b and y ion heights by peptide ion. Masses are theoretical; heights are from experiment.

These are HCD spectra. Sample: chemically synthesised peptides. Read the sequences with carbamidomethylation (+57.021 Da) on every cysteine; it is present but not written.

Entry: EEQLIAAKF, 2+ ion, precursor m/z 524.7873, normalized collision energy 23
166.086=0.18(y1+) 259.092=0.10(b2+)
294.181=0.24(y2+) 365.218=0.20(y3+)
387.151=0.10(b3+) 395.745=0.08(y7++)
436.255=1.00(y4+) 442.248=0.03(b8++)
460.266=0.01(y8++) 500.235=0.11(b4+)
549.340=0.49(y5+) 613.319=0.08(b5+)
662.424=0.24(y6+) 684.356=0.05(b6+)
755.393=0.09(b7+) 790.482=0.18(y7+)
883.488=0.03(b8+)

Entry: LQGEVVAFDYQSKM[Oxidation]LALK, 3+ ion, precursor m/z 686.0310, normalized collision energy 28
147.113=0.05(y1+) 242.150=0.36(b2+)
260.197=0.05(y2+) 299.171=0.05(b3+)
331.234=0.03(y3+) 428.214=0.04(b4+)
549.305=0.07(y9++) 606.818=0.03(y10++)
680.352=0.14(y11++) 715.871=0.28(y12++)
765.405=0.28(y13++) 806.480=0.06(y7+)
814.939=0.19(y14++) 879.461=0.05(y15++)
898.948=0.04(b16++) 907.971=1.00(y16++)
934.539=0.03(y8+) 959.483=0.01(b9+)
972.001=0.07(y17++) 1097.602=0.05(y9+)
1212.629=0.05(y10+) 1359.698=0.07(y11+)
1430.735=0.04(y12+)

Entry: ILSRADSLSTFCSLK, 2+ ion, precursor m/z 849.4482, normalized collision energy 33
147.113=1.00(y1+) 260.197=0.35(y2+)
347.229=0.61(y3+) 507.260=0.60(y4+)
654.328=0.32(y5+) 656.373=0.66(b6+)
743.405=0.23(b7+) 842.408=0.30(y7+)
856.489=0.62(b8+) 943.521=0.40(b9+)
1042.524=0.29(y9+) 1044.568=0.73(b10+)
1157.551=0.15(y10+) 1191.637=0.62(b11+)
1228.588=0.16(y11+) 1351.667=0.34(b12+)
1438.699=0.54(b13+) 1551.784=0.32(b14+)